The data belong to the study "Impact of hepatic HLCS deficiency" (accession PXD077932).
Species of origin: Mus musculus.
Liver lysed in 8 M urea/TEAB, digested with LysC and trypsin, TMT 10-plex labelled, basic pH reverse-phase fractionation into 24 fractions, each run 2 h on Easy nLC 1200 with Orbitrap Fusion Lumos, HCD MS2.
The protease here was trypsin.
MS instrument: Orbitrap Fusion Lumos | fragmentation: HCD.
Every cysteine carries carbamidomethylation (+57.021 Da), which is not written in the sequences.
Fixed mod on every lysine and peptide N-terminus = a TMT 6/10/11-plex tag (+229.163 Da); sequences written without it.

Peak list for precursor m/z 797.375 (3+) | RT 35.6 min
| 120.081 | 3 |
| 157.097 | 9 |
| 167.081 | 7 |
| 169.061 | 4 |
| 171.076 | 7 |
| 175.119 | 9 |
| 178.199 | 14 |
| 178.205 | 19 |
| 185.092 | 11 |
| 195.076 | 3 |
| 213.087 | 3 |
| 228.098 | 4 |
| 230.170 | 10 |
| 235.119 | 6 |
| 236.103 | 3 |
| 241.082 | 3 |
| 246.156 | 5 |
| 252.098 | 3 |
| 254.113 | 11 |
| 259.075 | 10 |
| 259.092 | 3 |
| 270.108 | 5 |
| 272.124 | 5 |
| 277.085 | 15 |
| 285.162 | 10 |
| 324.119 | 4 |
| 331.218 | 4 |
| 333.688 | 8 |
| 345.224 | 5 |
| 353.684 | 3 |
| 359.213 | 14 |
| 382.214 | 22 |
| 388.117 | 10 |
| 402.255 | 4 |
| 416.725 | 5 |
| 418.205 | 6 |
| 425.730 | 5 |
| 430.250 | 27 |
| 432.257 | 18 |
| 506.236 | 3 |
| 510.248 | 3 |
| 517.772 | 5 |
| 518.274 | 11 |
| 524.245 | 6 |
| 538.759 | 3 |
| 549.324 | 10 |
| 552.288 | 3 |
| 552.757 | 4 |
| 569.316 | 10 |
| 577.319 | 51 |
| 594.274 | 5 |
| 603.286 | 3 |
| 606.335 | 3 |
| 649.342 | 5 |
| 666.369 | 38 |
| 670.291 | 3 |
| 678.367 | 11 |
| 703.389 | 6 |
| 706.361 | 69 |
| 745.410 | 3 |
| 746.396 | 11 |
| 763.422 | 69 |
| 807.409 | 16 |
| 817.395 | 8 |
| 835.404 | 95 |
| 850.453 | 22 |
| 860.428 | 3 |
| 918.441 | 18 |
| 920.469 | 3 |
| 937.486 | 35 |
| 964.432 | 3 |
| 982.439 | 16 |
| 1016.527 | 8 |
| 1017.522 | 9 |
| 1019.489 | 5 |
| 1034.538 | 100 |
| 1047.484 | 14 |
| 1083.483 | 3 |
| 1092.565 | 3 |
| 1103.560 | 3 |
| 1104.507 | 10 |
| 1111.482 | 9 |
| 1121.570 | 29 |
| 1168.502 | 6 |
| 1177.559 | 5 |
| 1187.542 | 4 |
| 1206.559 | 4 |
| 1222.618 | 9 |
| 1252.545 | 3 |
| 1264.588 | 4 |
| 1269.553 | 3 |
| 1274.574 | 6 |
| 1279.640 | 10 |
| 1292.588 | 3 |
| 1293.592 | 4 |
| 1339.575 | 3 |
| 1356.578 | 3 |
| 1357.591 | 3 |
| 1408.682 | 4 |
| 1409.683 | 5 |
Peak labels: {"y1 +R": 175.119, "y2 +A": 246.156, "y3 +V": 345.224, "y4 +S": 432.257, "y5 +H": 569.316, "y5(2+)": 285.162, "y6 +P": 666.369, "y6(2+)": 333.688, "y7 +P": 763.422, "y7(2+)": 382.214, "y8 +S": 850.453, "y8(2+)": 425.730, "y9 +S": 937.486, "y10 +P": 1034.538, "y10(2+)": 517.772, "y11 +S": 1121.570, "y12 +T": 1222.618, "y13 +G": 1279.640, "y14 +E": 1408.682, "b1 +E": 359.213, "b2 +A": 430.250, "b3 +F": 577.319, "b4 +E": 706.361, "b5 +E": 835.404, "b6 +M(ox)": 982.439, "b7 +E": 1111.482, "b8 +G": 1168.502, "b9 +T": 1269.553, "b10 +S": 1356.578, "y5-17": 552.288, "y6-17": 649.342, "y7-18": 745.410, "y7-17": 746.396, "y8-18(2+)": 416.725, "y10-18": 1016.527, "y11-18": 1103.560, "b5-18": 817.395, "b6-64": 918.441, "b6-18": 964.432, "b7-64": 1047.484, "b8-64": 1104.507, "b10-64": 1292.588, "a1": 331.218, "a2": 402.255, "a3": 549.324, "a4": 678.367, "a5": 807.409, "a7": 1083.483, "int SP-28": 157.097, "int SP-18": 167.081, "int SP": 185.092, "int PH": 235.119, "int EE-18": 241.082, "int SPS-18": 254.113, "int EM(ox)-18": 259.075, "int EE": 259.092, "int SPS": 272.124, "int EM(ox)": 277.085, "int PPHSV": 518.274, "int PSSPPH": 603.286, "imm(F)": 120.081, "intact tag": 230.170, "y10-18 M+1": 1017.522, "b10-64 M+1": 1293.592, "b10 M+1": 1357.591, "y14 M+1": 1409.683}
Top hit: EAFEEM(ox)EGTSPSSPPHSVAR - 0.99
Modified residues: oxidation on M6
Calculated monoisotopic mass: 2389.1059 Da
Cleavages seen: 19 of 19
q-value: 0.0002
Taxon: Mus musculus
Order not shown by the fragments: none